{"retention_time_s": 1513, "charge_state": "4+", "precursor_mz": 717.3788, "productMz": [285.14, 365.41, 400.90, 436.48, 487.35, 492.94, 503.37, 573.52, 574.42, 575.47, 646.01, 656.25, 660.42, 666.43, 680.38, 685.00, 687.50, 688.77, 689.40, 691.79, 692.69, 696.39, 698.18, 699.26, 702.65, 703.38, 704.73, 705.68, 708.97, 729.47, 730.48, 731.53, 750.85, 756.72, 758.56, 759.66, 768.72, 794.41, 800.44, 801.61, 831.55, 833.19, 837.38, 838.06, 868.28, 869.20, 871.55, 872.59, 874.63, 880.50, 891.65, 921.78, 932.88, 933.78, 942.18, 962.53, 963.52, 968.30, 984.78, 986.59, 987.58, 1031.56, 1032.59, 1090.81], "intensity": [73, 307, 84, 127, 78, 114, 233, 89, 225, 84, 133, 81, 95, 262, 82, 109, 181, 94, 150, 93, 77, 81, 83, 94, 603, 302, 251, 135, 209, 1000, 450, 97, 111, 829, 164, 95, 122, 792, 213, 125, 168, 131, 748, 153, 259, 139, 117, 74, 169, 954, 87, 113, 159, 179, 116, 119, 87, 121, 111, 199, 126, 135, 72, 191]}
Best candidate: NNEEIVGDAAKRQLETNPEAIASIKR (near certain)
Molecular formula: C120H204N38O43
Theoretical neutral mass: 2865.4944 Da
Explained intensity: 38%
Bond coverage: 10 of 25
Protein: Chaperone protein DnaK (dnaK, Q4AAR4)
Position in protein: 46-71
Precursor neutral mass: 2865.486 Da
Residues the ladder does not order: V6-D8, A9-N17, P18-E19, S23-R26
Annotation:
503.37: y4
574.42: y5
687.50: y6
758.56: y7
492.94: y9++
756.72: y21+++
794.41: y22+++
837.38: y23+++
880.50: y24+++
487.35: b4
871.55: b8
942.18: b17++
1090.81: b20++
285.14: y2-H2O
575.47: y5 isotope
759.66: y7 isotope
872.59: b8 isotope

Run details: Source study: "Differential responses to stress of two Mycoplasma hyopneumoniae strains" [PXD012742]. The study covers Mesomycoplasma hyopneumoniae J and Mesomycoplasma hyopneumoniae 7448. The study compares proteome responses to heat and oxidative stress between a pathogenic (7448) and a non-pathogenic (J) strain of Mycoplasma hyopneumoniae. Cultures of each strain were grown under control or stress conditions, with biological replicates each analysed twice by LC-MS/MS. Conditions of this sample: strain: 7448; treatment: control (no stress). The protease used was trypsin. Data were collected with CID fragmentation on LTQ Orbitrap Elite. Fragment m/z values are accurate only to about 0.5.